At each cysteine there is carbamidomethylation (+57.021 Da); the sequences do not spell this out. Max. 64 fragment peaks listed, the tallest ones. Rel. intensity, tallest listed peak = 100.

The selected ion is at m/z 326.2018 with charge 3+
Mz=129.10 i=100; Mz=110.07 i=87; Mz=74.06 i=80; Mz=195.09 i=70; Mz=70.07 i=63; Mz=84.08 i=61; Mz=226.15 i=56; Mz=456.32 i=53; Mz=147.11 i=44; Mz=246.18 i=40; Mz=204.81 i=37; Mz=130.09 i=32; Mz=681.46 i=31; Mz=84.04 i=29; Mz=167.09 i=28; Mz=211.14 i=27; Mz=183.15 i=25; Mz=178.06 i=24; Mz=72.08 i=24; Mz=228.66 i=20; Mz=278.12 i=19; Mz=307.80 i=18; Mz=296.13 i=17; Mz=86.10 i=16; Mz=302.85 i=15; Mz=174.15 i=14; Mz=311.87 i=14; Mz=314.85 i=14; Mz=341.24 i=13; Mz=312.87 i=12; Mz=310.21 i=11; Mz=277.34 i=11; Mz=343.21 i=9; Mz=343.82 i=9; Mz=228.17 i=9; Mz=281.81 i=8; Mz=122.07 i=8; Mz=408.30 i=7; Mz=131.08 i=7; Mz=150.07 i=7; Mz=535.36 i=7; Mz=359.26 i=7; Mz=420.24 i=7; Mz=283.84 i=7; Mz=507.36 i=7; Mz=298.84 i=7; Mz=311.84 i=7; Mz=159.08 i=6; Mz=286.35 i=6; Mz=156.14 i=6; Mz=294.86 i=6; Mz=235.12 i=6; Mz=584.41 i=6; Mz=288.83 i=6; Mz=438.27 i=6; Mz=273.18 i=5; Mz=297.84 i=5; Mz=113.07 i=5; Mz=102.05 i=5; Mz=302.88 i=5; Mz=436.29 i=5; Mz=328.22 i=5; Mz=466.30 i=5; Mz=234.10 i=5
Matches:
- TGHPKPIVK (99%)
Elemental formula: C45H77N13O11; Error: -3.0 ppm; Bond coverage: 8 of 8; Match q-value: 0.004; From protein: Titin (Ttn, A2ASS6); Organism: Mus musculus; Measured neutral mass: 975.584 Da; Residues the ladder does not order: none
Peaks accounted for: y1-H2O (129.10), immonium H (110.07), y1^2+ (74.06), internal GH (195.09), immonium P (70.07), immonium K-NH3 (84.08), internal PK (226.15), y4 (456.32), y1 (147.11), y2 (246.18), y1-NH3 (130.09), y6 (681.46), internal GH-CO (167.09), internal PI (211.14), internal PI-CO (183.15), immonium V (72.08), y4^2+ (228.66), b3-H2O (278.12), b3 (296.13), immonium L/I (86.10), y6^2+ (341.24), internal PIV (310.21), y2-H2O (228.17), a2 (131.08), internal PKPIV (535.36), y3 (359.26), internal GHPK (420.24), b2 (159.08), internal HP (235.12), y5 (584.41), y8^2+ (438.27), internal PKPI (436.29)

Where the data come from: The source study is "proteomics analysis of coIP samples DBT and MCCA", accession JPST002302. The specimen is from Mus musculus. Conditions of this sample: treatment: anti-DBT antibody pull-down. The proteins were cleaved with trypsin. The fragmentation method was HCD, and the measurements were made on Q Exactive.